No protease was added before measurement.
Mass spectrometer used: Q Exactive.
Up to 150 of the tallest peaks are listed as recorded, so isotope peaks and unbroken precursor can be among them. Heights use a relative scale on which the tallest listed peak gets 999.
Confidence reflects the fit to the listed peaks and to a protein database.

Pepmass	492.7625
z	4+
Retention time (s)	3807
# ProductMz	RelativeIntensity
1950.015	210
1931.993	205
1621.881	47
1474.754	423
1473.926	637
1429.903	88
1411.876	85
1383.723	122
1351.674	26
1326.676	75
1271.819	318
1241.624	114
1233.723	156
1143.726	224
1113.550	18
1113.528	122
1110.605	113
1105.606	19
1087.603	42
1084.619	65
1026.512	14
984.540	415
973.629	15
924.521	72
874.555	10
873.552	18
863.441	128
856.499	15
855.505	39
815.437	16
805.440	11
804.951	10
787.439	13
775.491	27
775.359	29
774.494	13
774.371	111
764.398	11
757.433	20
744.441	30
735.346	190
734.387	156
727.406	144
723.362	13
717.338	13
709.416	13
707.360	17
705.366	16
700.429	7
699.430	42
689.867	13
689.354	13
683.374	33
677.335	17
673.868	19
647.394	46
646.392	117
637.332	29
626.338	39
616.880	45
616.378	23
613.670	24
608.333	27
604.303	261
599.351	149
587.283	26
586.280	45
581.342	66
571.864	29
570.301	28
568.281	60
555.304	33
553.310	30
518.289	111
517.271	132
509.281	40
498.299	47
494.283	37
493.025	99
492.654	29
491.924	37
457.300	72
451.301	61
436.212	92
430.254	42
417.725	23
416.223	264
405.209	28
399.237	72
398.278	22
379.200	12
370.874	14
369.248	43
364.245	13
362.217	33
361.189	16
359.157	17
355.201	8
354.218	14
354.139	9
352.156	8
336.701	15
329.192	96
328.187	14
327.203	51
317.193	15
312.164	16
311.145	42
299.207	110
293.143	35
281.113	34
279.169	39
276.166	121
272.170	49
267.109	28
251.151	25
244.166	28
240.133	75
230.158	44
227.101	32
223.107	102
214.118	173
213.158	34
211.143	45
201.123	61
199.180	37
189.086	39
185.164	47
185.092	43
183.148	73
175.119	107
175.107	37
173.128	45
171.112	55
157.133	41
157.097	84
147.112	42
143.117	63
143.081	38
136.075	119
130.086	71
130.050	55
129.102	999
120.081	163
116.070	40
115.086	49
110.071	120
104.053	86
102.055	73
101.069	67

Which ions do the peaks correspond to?
101.069 is imm Q, 102.055 is a1, 104.053 is imm M, 130.050 is b1, 136.075 is imm Y, 175.119 is y1, 272.170 is y2, 312.164 is y3-NH3, 329.192 is y3, 355.201 is b6-H2O++, 399.237 is b3, 416.223 is y4, 498.299 is b4, 517.271 is y5, 553.310 is b9++, 581.342 is b5-H2O, 599.351 is b5, 604.303 is y6, 608.333 is b10-H2O++, 613.670 is y16+++, 673.868 is b11-H2O++, 717.338 is y7-H2O, 727.406 is b6, 735.346 is y7, 855.505 is b7, 863.441 is y8, 924.521 is b8-H2O, 1026.512 is y9, 1087.603 is b9-H2O, 1105.606 is b9, 1113.528 is y10, 1241.624 is y11, 1351.674 is y12-H2O

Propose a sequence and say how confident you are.
1) [Acetyl]-SIRVTQKSYKMSTSGPR (prob. 99%)

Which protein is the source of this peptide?
Keratin, type II cytoskeletal 8 (Krt8, P11679), residues 2 to 18.

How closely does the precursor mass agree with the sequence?
The theoretical m/z is 492.7637, which gives an error of -2.5 ppm.

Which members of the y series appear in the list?
y1, y2, y3, y4, y5, y6, y7, y8, y9, y10, y11 and y16.

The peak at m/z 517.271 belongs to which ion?
Ion y5 is the peak at m/z 517.271: the last 5 residues (TSGPR), charge 1+.